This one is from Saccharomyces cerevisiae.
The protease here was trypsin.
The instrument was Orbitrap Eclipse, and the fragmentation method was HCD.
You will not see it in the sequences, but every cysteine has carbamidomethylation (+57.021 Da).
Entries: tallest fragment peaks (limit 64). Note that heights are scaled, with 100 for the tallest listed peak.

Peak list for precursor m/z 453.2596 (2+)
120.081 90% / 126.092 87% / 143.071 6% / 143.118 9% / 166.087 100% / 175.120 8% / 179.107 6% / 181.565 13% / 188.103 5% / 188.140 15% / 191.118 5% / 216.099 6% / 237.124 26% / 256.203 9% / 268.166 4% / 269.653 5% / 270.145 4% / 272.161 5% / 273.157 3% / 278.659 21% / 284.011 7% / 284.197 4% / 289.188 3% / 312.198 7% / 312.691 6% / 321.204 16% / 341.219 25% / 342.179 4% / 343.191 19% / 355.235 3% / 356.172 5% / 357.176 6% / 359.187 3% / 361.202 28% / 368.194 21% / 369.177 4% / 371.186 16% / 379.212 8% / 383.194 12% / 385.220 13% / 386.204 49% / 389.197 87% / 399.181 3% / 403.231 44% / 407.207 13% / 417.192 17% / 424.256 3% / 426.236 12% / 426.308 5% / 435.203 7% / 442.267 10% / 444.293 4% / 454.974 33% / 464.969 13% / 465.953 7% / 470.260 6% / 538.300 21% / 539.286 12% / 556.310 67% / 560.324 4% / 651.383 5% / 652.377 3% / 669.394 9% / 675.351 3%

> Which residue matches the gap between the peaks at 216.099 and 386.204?
That is a gap of 170.105, so it matches lysine (K) with acetylation (residue mass 170.106).

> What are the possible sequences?
* NTK[Acetyl]K[Acetyl]IAF [fairly confident, 90%]

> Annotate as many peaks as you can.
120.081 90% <immonium F> / 126.092 87% <immonium K(ac)-NH3> / 143.071 6% <unassigned> / 143.118 9% <immonium K(ac)> / 166.087 100% <y1> / 175.120 8% <unassigned> / 179.107 6% <unassigned> / 181.565 13% <unassigned> / 188.103 5% <a2> / 188.140 15% <unassigned> / 191.118 5% <unassigned> / 216.099 6% <b2> / 237.124 26% <y2> / 256.203 9% <int K[Acetyl]I-CO> / 268.166 4% <unassigned> / 269.653 5% <b4-H2O 2+> / 270.145 4% <b4-NH3 2+> / 272.161 5% <int TK[Acetyl]> / 273.157 3% <unassigned> / 278.659 21% <b4 2+> / 284.011 7% <unassigned> / 284.197 4% <int K[Acetyl]I> / 289.188 3% <unassigned> / 312.198 7% <unassigned> / 312.691 6% <unassigned> / 321.204 16% <unassigned> / 341.219 25% <int K[Acetyl]K[Acetyl]> / 342.179 4% <unassigned> / 343.191 19% <unassigned> / 355.235 3% <int K[Acetyl]IA> / 356.172 5% <unassigned> / 357.176 6% <unassigned> / 359.187 3% <unassigned> / 361.202 28% <unassigned> / 368.194 21% <b3-H2O> / 369.177 4% <b3-NH3> / 371.186 16% <unassigned> / 379.212 8% <unassigned> / 383.194 12% <unassigned> / 385.220 13% <unassigned> / 386.204 49% <b3> / 389.197 87% <unassigned> / 399.181 3% <unassigned> / 403.231 44% <unassigned> / 407.207 13% <unassigned> / 417.192 17% <unassigned> / 424.256 3% <int TK[Acetyl]K[Acetyl]-H2O> / 426.236 12% <unassigned> / 426.308 5% <unassigned> / 435.203 7% <unassigned> / 442.267 10% <int TK[Acetyl]K[Acetyl]> / 444.293 4% <unassigned> / 454.974 33% <unassigned> / 464.969 13% <unassigned> / 465.953 7% <unassigned> / 470.260 6% <unassigned> / 538.300 21% <b4-H2O> / 539.286 12% <b4-NH3> / 556.310 67% <b4> / 560.324 4% <unassigned> / 651.383 5% <b5-H2O> / 652.377 3% <unassigned> / 669.394 9% <b5> / 675.351 3% <unassigned>

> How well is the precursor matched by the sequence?
The error is +3.1 ppm relative to the theoretical m/z of 453.2582.